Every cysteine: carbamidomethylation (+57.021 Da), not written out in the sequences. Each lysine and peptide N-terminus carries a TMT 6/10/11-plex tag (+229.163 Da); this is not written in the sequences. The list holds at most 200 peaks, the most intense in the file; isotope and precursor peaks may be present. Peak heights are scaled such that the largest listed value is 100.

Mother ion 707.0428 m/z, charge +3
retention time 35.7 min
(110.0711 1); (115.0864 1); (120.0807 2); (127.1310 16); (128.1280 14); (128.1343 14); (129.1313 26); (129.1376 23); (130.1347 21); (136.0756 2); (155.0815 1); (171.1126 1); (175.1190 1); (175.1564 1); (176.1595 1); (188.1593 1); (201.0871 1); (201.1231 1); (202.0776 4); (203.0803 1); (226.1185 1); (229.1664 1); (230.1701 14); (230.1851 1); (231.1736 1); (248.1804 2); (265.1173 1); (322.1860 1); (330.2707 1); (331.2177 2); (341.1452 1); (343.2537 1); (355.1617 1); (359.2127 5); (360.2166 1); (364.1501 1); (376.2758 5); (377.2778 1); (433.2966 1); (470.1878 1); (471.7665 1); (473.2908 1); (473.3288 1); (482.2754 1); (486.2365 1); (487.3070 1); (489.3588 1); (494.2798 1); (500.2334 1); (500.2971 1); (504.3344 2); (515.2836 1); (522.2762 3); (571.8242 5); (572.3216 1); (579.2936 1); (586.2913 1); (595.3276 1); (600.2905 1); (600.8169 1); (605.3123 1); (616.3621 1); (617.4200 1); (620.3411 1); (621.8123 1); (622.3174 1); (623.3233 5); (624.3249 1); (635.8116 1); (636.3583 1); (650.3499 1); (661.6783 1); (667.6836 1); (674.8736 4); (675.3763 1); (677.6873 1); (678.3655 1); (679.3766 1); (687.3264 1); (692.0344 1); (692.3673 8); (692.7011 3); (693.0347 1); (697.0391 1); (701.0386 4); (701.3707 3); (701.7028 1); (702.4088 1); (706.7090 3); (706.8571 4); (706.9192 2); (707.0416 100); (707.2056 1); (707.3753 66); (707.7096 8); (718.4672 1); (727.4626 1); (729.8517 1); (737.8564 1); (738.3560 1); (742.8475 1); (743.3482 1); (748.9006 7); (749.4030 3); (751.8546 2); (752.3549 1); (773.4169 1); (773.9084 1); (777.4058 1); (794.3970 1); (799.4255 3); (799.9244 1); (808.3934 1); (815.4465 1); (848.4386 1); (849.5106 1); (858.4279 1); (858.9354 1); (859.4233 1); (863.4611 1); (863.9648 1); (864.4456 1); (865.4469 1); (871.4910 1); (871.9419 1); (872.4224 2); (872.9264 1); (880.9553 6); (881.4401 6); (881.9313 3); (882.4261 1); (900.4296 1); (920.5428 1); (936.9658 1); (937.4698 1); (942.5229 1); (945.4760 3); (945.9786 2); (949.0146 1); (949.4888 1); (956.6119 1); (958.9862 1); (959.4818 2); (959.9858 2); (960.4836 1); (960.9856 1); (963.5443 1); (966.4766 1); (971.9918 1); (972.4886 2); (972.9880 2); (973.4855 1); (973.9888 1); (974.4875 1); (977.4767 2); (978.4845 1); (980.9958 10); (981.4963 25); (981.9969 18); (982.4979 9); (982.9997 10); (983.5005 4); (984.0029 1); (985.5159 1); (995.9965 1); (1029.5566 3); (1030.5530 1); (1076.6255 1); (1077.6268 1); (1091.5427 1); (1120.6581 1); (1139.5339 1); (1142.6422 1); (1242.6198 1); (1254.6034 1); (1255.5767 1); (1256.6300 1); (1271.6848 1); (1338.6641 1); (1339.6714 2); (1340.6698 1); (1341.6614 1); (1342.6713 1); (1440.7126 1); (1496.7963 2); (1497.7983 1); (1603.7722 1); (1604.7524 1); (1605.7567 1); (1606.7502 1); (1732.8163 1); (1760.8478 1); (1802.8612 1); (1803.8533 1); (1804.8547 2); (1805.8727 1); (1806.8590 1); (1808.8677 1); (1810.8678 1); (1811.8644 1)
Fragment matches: none
Candidate sequences: none found
Neutral mass: 2118.107 Da

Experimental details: In terms of species, the sample is from Chryseobacterium sp. P567. Experimental condition: strain: WX1; material: cells; time: 24 h; medium: doxycycline degradation medium. Enzyme used for proteolysis: trypsin. The measurements used Orbitrap Exploris 480 as the mass spectrometer and HCD for fragmentation.